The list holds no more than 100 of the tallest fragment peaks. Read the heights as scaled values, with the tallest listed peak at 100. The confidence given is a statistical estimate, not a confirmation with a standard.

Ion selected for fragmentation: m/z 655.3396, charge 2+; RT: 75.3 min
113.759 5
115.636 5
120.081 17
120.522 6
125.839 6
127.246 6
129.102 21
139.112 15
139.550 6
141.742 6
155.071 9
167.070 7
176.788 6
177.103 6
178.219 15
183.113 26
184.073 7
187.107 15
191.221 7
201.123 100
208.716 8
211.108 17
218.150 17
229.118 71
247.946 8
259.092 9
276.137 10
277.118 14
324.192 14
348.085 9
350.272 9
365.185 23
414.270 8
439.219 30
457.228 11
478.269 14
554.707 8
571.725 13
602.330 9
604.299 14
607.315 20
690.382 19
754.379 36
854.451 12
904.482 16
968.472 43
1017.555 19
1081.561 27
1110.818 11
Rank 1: EVIDVFEIM[+15.9949]KA - very strong, 99%
Monoisotopic mass: 1308.6635 Da
Precursor error: +0.8 ppm
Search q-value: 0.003
Source protein: Mitochondrial ribonuclease P catalytic subunit (PRORP, O15091)
Location: 193-203
Taxon: Homo sapiens
Order not fixed by the main ion series: E1-V2, K10-A11
Fragment annotation: Imm-F 120.081 | a2+ 201.123 | b2-H2O+ 211.108 | y2+ 218.150 | b2+ 229.118 | int(M[+15.9949]K) 276.137 | int(FE) 277.118 | b3-H2O+ 324.192 | y3+ 365.185 | y4-CH4SO+ 414.270 | b4-H2O+ 439.219 | b4+ 457.228 | y4+ 478.269 | y5+ 607.315 | y6-CH4SO+ 690.382 | y6+ 754.379 | y8-CH4SO+ 904.482 | y8+ 968.472 | y9-CH4SO+ 1017.555 | y9+ 1081.561

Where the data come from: The sample was obtained from Homo sapiens. Recorded for this sample: extract: HLA-I bound peptides (immunoprecipitation). Digestion enzyme: none used. How were the spectra acquired? On Orbitrap Fusion Lumos, using HCD.